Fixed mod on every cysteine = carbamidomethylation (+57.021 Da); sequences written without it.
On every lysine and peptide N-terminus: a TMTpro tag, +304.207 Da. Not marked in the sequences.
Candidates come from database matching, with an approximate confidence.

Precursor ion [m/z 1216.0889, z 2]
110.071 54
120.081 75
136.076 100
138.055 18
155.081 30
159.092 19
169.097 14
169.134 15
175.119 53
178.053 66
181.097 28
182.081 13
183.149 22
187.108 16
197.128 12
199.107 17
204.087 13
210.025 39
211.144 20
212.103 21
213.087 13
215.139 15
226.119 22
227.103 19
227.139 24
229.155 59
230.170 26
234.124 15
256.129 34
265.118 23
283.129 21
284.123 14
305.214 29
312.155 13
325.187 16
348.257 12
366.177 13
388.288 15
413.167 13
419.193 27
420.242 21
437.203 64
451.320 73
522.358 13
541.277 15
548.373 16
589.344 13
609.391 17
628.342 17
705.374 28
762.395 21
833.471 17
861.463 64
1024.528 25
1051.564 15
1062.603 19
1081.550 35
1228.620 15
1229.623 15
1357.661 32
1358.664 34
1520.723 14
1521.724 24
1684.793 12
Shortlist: {"DLGDGVYGFEYYPTIPGTY": "99%"}
Elemental formula: C109[13C]7H160N20[15N]2O35 | Calculated mass: 2430.1592 Da | Explained intensity: 43% | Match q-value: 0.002 | From protein: Filamin-A (Flna, Q8BTM8) | Peptide ends: one end was not made by the enzyme | Order not shown by the fragments: L2-D4, Y12-I15, P16-G17
Fragment matches:
120.081: immonium F
136.076: immonium Y
182.081: y1
256.129: internal-PGT
265.118: y2-H2O
283.129: y2
305.214: tag ion
419.193: y4-H2O
420.242: b1
437.203: y4
705.374: b4
762.395: b5
833.471: a6
861.463: b6
1024.528: b7
1081.550: b8
1228.620: b9
1229.623: b9 isotope
1357.661: b10
1358.664: b10 isotope
1520.723: b11
1521.724: b11 isotope

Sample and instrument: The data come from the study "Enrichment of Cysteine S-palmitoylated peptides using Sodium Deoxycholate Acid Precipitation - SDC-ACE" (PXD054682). Species listed for the study: Acyrthosiphon pisum and Mus musculus. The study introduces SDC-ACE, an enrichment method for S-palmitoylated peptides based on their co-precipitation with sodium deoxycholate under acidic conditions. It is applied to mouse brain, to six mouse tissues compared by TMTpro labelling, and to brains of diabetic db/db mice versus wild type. Experimental condition: material: tissue membrane protein fraction (pooled TMT mix of six tissues); tmt channels: kidney, heart, brain, liver, brown adipose tissue, white adipose tissue (2 replicates each), tissue mixture; extract: SDC-ACE enriched de-palmitoylated peptides; method: TMTpro labelling, high pH RP fractionation, Orbitrap Exploris 480, HCD; fraction: high pH fraction 04. Peptides were generated by digestion with trypsin. Fragmented using HCD.